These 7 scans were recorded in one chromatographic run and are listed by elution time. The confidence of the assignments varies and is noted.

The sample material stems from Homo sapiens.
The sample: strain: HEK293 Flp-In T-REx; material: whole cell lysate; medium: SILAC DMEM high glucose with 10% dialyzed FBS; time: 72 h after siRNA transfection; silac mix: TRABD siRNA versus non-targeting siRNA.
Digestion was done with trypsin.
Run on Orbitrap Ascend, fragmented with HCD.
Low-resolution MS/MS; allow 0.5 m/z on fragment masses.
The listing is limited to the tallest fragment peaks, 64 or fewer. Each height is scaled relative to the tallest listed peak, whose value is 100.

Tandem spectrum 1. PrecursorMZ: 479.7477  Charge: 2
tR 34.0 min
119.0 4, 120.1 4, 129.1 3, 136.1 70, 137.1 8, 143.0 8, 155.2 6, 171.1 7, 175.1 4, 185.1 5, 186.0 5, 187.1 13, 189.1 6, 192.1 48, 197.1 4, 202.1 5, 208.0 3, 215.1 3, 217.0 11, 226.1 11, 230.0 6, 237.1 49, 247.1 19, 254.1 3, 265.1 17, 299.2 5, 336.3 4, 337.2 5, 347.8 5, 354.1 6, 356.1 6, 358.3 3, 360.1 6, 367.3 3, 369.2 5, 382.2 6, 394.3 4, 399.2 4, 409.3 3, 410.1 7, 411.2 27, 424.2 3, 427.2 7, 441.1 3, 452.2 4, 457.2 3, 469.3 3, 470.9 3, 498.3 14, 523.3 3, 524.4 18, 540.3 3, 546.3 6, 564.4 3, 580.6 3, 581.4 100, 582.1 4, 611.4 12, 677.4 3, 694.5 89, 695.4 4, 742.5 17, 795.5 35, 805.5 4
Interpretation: SEMIEAIR(+10.01), possible
Peaks accounted for:
119.0 4 ?, 120.1 4 ?, 129.1 3 ?, 136.1 70 ?, 137.1 8 ?, 143.0 8 ?, 155.2 6 ?, 171.1 7 ?, 175.1 4 ?, 185.1 5 y1, 186.0 5 ?, 187.1 13 ?, 189.1 6 a2, 192.1 48 ?, 197.1 4 ?, 202.1 5 ?, 208.0 3 ?, 215.1 3 ?, 217.0 11 b2, 226.1 11 ?, 230.0 6 ?, 237.1 49 ?, 247.1 19 ?, 254.1 3 ?, 265.1 17 ?, 299.2 5 ?, 336.3 4 ?, 337.2 5 ?, 347.8 5 ?, 354.1 6 ?, 356.1 6 ?, 358.3 3 ?, 360.1 6 ?, 367.3 3 ?, 369.2 5 y3, 382.2 6 ?, 394.3 4 ?, 399.2 4 ?, 409.3 3 ?, 410.1 7 ?, 411.2 27 ?, 424.2 3 ?, 427.2 7 ?, 441.1 3 ?, 452.2 4 ?, 457.2 3 ?, 469.3 3 ?, 470.9 3 ?, 498.3 14 y4, 523.3 3 ?, 524.4 18 ?, 540.3 3 ?, 546.3 6 ?, 564.4 3 ?, 580.6 3 ?, 581.4 100 ?, 582.1 4 ?, 611.4 12 y5, 677.4 3 ?, 694.5 89 ?, 695.4 4 ?, 742.5 17 y6, 795.5 35 ?, 805.5 4 ?

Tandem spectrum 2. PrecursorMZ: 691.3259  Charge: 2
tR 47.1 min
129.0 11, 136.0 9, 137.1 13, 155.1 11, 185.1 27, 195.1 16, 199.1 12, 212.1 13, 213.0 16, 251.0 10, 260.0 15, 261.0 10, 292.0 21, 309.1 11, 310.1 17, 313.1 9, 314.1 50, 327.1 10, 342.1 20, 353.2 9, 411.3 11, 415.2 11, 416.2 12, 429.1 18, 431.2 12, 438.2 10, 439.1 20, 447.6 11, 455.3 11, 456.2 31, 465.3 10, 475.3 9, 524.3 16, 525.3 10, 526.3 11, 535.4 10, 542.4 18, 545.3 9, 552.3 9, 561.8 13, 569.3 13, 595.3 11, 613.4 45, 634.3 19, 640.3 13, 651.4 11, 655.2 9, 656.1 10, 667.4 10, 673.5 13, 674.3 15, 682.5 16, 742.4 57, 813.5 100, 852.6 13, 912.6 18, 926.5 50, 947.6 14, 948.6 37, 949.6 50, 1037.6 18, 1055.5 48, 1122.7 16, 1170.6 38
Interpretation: NPDELAEALDER(+10.01), confident
Elemental formula: C50[13C]6H90N12[15N]4O24 | Precursor mass error: -1.7 ppm | Backbone bonds with an ion: 11 of 11 | Protein match: PDZ domain-containing protein GIPC1 (GIPC1, O14908) | Position in protein: 296-307 | Stretches of unproven order: none
Peaks accounted for:
129.0 11 ?, 136.0 9 ?, 137.1 13 ?, 155.1 11 ?, 185.1 27 y1, 195.1 16 b2-NH3, 199.1 12 ?, 212.1 13 b2, 213.0 16 ?, 251.0 10 ?, 260.0 15 ?, 261.0 10 ?, 292.0 21 ?, 309.1 11 b3-H2O, 310.1 17 b3-NH3, 313.1 9 ?, 314.1 50 y2, 327.1 10 b3, 342.1 20 ?, 353.2 9 ?, 411.3 11 ?, 415.2 11 ?, 416.2 12 ?, 429.1 18 y3, 431.2 12 ?, 438.2 10 b4-H2O, 439.1 20 b4-NH3, 447.6 11 ?, 455.3 11 ?, 456.2 31 b4, 465.3 10 ?, 475.3 9 ?, 524.3 16 y4-H2O, 525.3 10 ?, 526.3 11 ?, 535.4 10 ?, 542.4 18 y4, 545.3 9 ?, 552.3 9 b5-NH3, 561.8 13 ?, 569.3 13 b5, 595.3 11 y5-H2O, 613.4 45 y5, 634.3 19 y11++, 640.3 13 b6, 651.4 11 ?, 655.2 9 ?, 656.1 10 ?, 667.4 10 ?, 673.5 13 ?, 674.3 15 ?, 682.5 16 precursor-H2O++, 742.4 57 y6, 813.5 100 y7, 852.6 13 ?, 912.6 18 ?, 926.5 50 y8, 947.6 14 ?, 948.6 37 ?, 949.6 50 ?, 1037.6 18 y9-H2O, 1055.5 48 y9, 1122.7 16 ?, 1170.6 38 y10

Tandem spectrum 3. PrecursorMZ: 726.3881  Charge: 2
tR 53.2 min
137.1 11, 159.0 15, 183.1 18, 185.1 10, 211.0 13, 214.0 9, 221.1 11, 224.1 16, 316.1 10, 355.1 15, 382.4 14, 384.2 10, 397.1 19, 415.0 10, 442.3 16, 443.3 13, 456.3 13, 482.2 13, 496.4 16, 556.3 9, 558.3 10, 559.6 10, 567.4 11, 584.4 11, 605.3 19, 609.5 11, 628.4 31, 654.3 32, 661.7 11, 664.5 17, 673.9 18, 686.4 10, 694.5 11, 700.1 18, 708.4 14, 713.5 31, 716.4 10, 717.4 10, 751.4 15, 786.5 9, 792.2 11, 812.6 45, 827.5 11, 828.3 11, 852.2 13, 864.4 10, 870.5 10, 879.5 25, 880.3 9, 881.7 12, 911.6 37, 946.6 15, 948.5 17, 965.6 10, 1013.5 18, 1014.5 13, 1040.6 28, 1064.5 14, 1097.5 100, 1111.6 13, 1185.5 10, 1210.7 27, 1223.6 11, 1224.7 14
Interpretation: GSPLGEVVEQGITR(+10.01), confident
Elemental formula: C55[13C]6H104N14[15N]4O22 | Precursor mass error: -2.7 ppm | Backbone bonds with an ion: 10 of 13 | Protein match: Small ribosomal subunit protein mS29 (DAP3, P51398) | Position in protein: 219-232 | Stretches of unproven order: G1-S2, G11-T13
Peaks accounted for:
137.1 11 ?, 159.0 15 ?, 183.1 18 ?, 185.1 10 y1, 211.0 13 ?, 214.0 9 a3, 221.1 11 ?, 224.1 16 b3-H2O, 316.1 10 ?, 355.1 15 b4, 382.4 14 ?, 384.2 10 a5, 397.1 19 ?, 415.0 10 ?, 442.3 16 ?, 443.3 13 ?, 456.3 13 y4, 482.2 13 ?, 496.4 16 ?, 556.3 9 ?, 558.3 10 ?, 559.6 10 ?, 567.4 11 y5-NH3, 584.4 11 y5, 605.3 19 ?, 609.5 11 ?, 628.4 31 ?, 654.3 32 y12++, 661.7 11 ?, 664.5 17 ?, 673.9 18 ?, 686.4 10 ?, 694.5 11 ?, 700.1 18 ?, 708.4 14 ?, 713.5 31 y6, 716.4 10 ?, 717.4 10 precursor-H2O++, 751.4 15 ?, 786.5 9 ?, 792.2 11 ?, 812.6 45 y7, 827.5 11 ?, 828.3 11 ?, 852.2 13 ?, 864.4 10 ?, 870.5 10 ?, 879.5 25 ?, 880.3 9 ?, 881.7 12 ?, 911.6 37 y8, 946.6 15 ?, 948.5 17 ?, 965.6 10 ?, 1013.5 18 ?, 1014.5 13 ?, 1040.6 28 y9, 1064.5 14 ?, 1097.5 100 y10, 1111.6 13 ?, 1185.5 10 ?, 1210.7 27 y11, 1223.6 11 ?, 1224.7 14 ?

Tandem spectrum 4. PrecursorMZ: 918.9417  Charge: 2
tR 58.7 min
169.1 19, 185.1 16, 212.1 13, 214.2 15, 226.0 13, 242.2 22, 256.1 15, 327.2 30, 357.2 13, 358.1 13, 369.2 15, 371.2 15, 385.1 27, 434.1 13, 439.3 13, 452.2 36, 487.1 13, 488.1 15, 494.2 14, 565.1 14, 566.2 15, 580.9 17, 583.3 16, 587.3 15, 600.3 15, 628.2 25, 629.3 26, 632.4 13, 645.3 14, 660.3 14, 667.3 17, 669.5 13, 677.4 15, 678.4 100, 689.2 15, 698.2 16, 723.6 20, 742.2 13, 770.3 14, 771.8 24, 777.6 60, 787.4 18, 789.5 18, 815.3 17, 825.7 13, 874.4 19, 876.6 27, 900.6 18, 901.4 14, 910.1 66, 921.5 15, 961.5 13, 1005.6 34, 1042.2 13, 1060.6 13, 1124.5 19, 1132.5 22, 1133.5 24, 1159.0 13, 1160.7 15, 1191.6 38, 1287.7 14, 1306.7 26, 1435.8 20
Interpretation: QLC(+57.02)EDWEVVPEPVAR(+10.01), confident
Elemental formula: C74[13C]6H123N17[15N]4O26S | Precursor mass error: -3.4 ppm | Backbone bonds with an ion: 11 of 14 | Protein match: Deoxycytidine kinase (DCK, P27707) | Position in protein: 43-57 | Stretches of unproven order: Q1-L2, P10-E11, P12-V13
Peaks accounted for:
169.1 19 ?, 185.1 16 y1, 212.1 13 ?, 214.2 15 a2, 226.0 13 ?, 242.2 22 b2, 256.1 15 y2, 327.2 30 ?, 357.2 13 ?, 358.1 13 ?, 369.2 15 ?, 371.2 15 ?, 385.1 27 b3-NH3, 434.1 13 ?, 439.3 13 ?, 452.2 36 y4, 487.1 13 ?, 488.1 15 ?, 494.2 14 ?, 565.1 14 ?, 566.2 15 ?, 580.9 17 ?, 583.3 16 ?, 587.3 15 ?, 600.3 15 ?, 628.2 25 b5-H2O, 629.3 26 b5-NH3, 632.4 13 ?, 645.3 14 ?, 660.3 14 ?, 667.3 17 ?, 669.5 13 ?, 677.4 15 ?, 678.4 100 y6, 689.2 15 ?, 698.2 16 ?, 723.6 20 ?, 742.2 13 ?, 770.3 14 ?, 771.8 24 ?, 777.6 60 y7, 787.4 18 ?, 789.5 18 ?, 815.3 17 b6-NH3, 825.7 13 ?, 874.4 19 ?, 876.6 27 y8, 900.6 18 ?, 901.4 14 ?, 910.1 66 precursor-H2O++, 921.5 15 ?, 961.5 13 b7, 1005.6 34 y9, 1042.2 13 ?, 1060.6 13 b8, 1124.5 19 ?, 1132.5 22 ?, 1133.5 24 ?, 1159.0 13 ?, 1160.7 15 ?, 1191.6 38 y10, 1287.7 14 ?, 1306.7 26 y11, 1435.8 20 y12

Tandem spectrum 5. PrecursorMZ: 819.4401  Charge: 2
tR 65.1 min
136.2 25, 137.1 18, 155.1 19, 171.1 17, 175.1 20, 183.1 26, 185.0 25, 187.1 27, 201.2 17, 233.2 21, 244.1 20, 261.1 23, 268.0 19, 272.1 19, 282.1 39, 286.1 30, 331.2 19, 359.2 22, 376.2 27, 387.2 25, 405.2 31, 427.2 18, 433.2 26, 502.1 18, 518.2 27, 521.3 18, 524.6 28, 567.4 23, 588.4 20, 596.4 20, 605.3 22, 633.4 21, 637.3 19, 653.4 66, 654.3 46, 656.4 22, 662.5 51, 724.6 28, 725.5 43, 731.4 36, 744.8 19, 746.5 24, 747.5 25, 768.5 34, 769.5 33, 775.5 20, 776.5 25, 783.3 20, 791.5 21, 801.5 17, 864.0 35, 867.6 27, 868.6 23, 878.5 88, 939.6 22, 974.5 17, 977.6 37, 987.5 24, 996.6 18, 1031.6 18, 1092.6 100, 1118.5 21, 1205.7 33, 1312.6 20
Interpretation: IGDFIDVSEGPLIPR(+10.01), confident
Elemental formula: C68[13C]6H118N14[15N]4O23 | Precursor mass error: -2.7 ppm | Backbone bonds with an ion: 11 of 14 | Protein match: Large ribosomal subunit protein mL39 (MRPL39, Q9NYK5) | Position in protein: 257-271 | Stretches of unproven order: I1-G2, P11-I13
Peaks accounted for:
136.2 25 ?, 137.1 18 ?, 155.1 19 ?, 171.1 17 b2, 175.1 20 ?, 183.1 26 ?, 185.0 25 y1, 187.1 27 ?, 201.2 17 ?, 233.2 21 ?, 244.1 20 ?, 261.1 23 ?, 268.0 19 ?, 272.1 19 ?, 282.1 39 y2, 286.1 30 b3, 331.2 19 ?, 359.2 22 ?, 376.2 27 ?, 387.2 25 ?, 405.2 31 a4, 427.2 18 ?, 433.2 26 b4, 502.1 18 ?, 518.2 27 a5, 521.3 18 ?, 524.6 28 ?, 567.4 23 ?, 588.4 20 y5-NH3, 596.4 20 ?, 605.3 22 y5, 633.4 21 a6, 637.3 19 ?, 653.4 66 ?, 654.3 46 ?, 656.4 22 ?, 662.5 51 y6, 724.6 28 ?, 725.5 43 ?, 731.4 36 ?, 744.8 19 ?, 746.5 24 ?, 747.5 25 ?, 768.5 34 ?, 769.5 33 ?, 775.5 20 ?, 776.5 25 ?, 783.3 20 ?, 791.5 21 y7, 801.5 17 ?, 864.0 35 ?, 867.6 27 ?, 868.6 23 ?, 878.5 88 y8, 939.6 22 ?, 974.5 17 ?, 977.6 37 y9, 987.5 24 ?, 996.6 18 ?, 1031.6 18 ?, 1092.6 100 y10, 1118.5 21 ?, 1205.7 33 y11, 1312.6 20 ?

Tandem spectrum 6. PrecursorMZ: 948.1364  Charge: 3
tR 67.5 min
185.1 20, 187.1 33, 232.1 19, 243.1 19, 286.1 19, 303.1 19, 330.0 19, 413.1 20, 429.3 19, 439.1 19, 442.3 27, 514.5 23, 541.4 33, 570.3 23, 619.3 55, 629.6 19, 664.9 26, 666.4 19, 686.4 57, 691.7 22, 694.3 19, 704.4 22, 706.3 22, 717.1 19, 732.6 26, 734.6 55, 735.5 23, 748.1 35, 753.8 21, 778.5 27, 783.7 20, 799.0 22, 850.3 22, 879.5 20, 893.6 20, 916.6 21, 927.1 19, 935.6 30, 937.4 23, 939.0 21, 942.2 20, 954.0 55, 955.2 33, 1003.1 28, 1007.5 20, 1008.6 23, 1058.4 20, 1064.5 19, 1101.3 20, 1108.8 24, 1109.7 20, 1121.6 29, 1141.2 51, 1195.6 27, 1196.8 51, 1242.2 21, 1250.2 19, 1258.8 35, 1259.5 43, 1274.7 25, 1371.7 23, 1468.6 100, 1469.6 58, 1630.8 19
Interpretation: AFTELFQVAC(+57.02)AK(+8.01)PPPLGLC(+57.02)DYPSSR(+10.01), confident
Elemental formula: C115[13C]12H194N26[15N]6O37S2 | Precursor mass error: -2.6 ppm | Backbone bonds with an ion: 9 of 24 | Protein match: Tubulin--tyrosine ligase-like protein 12 (TTLL12, Q14166) | Position in protein: 554-578 | Stretches of unproven order: A1-E4, F6-V8, A9-K12, P15-L16, G17-D20, Y21-S24
Peaks accounted for:
185.1 20 y1, 187.1 33 ?, 232.1 19 ?, 243.1 19 ?, 286.1 19 ?, 303.1 19 ?, 330.0 19 ?, 413.1 20 ?, 429.3 19 ?, 439.1 19 ?, 442.3 27 ?, 514.5 23 ?, 541.4 33 ?, 570.3 23 ?, 619.3 55 y5, 629.6 19 ?, 664.9 26 ?, 666.4 19 ?, 686.4 57 y12++, 691.7 22 ?, 694.3 19 ?, 704.4 22 ?, 706.3 22 ?, 717.1 19 ?, 732.6 26 ?, 734.6 55 y6 or y13++, 735.5 23 ?, 748.1 35 ?, 753.8 21 ?, 778.5 27 ?, 783.7 20 ?, 799.0 22 y21+++, 850.3 22 ?, 879.5 20 ?, 893.6 20 ?, 916.6 21 ?, 927.1 19 ?, 935.6 30 ?, 937.4 23 ?, 939.0 21 ?, 942.2 20 precursor-H2O+++, 954.0 55 y17++, 955.2 33 ?, 1003.1 28 ?, 1007.5 20 y8 or b9, 1008.6 23 ?, 1058.4 20 ?, 1064.5 19 y9, 1101.3 20 ?, 1108.8 24 ?, 1109.7 20 ?, 1121.6 29 ?, 1141.2 51 y20++, 1195.6 27 ?, 1196.8 51 ?, 1242.2 21 ?, 1250.2 19 ?, 1258.8 35 ?, 1259.5 43 ?, 1274.7 25 y11, 1371.7 23 y12, 1468.6 100 y13, 1469.6 58 y13 iso1, 1630.8 19 ?

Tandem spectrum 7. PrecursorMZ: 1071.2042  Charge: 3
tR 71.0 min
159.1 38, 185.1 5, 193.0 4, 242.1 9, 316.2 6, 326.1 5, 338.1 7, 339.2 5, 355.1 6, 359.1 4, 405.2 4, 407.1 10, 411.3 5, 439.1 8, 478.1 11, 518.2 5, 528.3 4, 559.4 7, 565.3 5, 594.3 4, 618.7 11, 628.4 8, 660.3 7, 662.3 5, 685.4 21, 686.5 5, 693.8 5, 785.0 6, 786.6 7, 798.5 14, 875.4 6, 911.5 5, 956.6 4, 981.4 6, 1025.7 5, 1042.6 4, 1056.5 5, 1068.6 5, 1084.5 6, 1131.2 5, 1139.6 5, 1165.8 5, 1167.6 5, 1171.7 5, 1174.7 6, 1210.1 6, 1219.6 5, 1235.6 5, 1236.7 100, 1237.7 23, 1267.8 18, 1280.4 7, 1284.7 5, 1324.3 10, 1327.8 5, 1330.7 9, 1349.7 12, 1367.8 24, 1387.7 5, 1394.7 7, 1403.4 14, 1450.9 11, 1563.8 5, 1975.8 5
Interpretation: GYWASLDASTQTTHELTIPNNLIGC(+57.02)IIGR(+10.01), confident
Elemental formula: C134[13C]6H221N35[15N]4O45S | Precursor mass error: -3.1 ppm | Backbone bonds with an ion: 20 of 28 | Protein match: Poly(rC)-binding protein 1 (PCBP1, Q15365) | Position in protein: 269-297 | Stretches of unproven order: G1-W3, T10-E15, C25-I26
Peaks accounted for:
159.1 38 immonium W, 185.1 5 y1, 193.0 4 a2, 242.1 9 y2, 316.2 6 ?, 326.1 5 ?, 338.1 7 y3-NH3, 339.2 5 ?, 355.1 6 y3, 359.1 4 ?, 405.2 4 ?, 407.1 10 b3, 411.3 5 ?, 439.1 8 ?, 478.1 11 b4, 518.2 5 ?, 528.3 4 ?, 559.4 7 ?, 565.3 5 b5, 594.3 4 ?, 618.7 11 y11++, 628.4 8 y5, 660.3 7 b6-H2O, 662.3 5 ?, 685.4 21 y6, 686.5 5 y6 iso1, 693.8 5 ?, 785.0 6 ?, 786.6 7 ?, 798.5 14 y7, 875.4 6 ?, 911.5 5 y8, 956.6 4 ?, 981.4 6 ?, 1025.7 5 y9, 1042.6 4 ?, 1056.5 5 ?, 1068.6 5 ?, 1084.5 6 ?, 1131.2 5 y20++, 1139.6 5 y10, 1165.8 5 y21-H2O++, 1167.6 5 ?, 1171.7 5 ?, 1174.7 6 y21++, 1210.1 6 y22++, 1219.6 5 y11-NH3, 1235.6 5 ?, 1236.7 100 y11, 1237.7 23 y11 iso1, 1267.8 18 y23++, 1280.4 7 ?, 1284.7 5 ?, 1324.3 10 y24++, 1327.8 5 ?, 1330.7 9 ?, 1349.7 12 y12, 1367.8 24 y25++, 1387.7 5 ?, 1394.7 7 ?, 1403.4 14 y26++, 1450.9 11 y13, 1563.8 5 y14, 1975.8 5 b18